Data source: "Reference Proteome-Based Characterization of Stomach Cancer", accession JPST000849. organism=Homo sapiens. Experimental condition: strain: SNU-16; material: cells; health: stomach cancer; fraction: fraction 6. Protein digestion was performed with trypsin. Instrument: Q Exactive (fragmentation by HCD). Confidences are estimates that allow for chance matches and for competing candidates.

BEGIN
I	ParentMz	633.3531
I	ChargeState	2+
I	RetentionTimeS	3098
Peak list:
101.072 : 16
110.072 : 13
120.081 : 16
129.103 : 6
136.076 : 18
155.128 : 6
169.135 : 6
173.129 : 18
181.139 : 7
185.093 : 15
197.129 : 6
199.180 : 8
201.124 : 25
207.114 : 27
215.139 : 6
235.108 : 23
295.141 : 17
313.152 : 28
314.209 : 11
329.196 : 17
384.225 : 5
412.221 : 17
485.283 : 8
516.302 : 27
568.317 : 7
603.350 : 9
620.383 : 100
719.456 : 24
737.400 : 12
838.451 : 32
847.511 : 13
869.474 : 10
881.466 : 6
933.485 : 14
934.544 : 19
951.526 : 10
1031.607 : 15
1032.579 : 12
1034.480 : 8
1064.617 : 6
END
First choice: FSPSQVPIQTR(+6)
Assignment confidence: 0.99
PTMs: a heavy SILAC label on R11
Theoretical neutral mass: 1264.6871 Da
Mass error: +3.6 ppm
Intensity explained: 61%
Protein: Calmodulin-regulated spectrin-associated protein 2 (CAMSAP2, Q08AD1)
Residues whose order the peaks leave open: F1-S2, P7-T10
Peak assignments: 181.139 is y1 | 620.383 is y5 | 719.456 is y6 | 847.511 is y7 | 934.544 is y8 | 516.302 is y9²⁺ | 235.108 is b2 | 838.451 is b8-H2O | 207.114 is a2 | 169.135 is VP-CO internal | 185.093 is SP internal | 197.129 is VP internal | 295.141 is PSQ-H2O internal | 313.152 is PSQ internal | 412.221 is PSQV internal | 101.072 is imm. Q | 120.081 is imm. F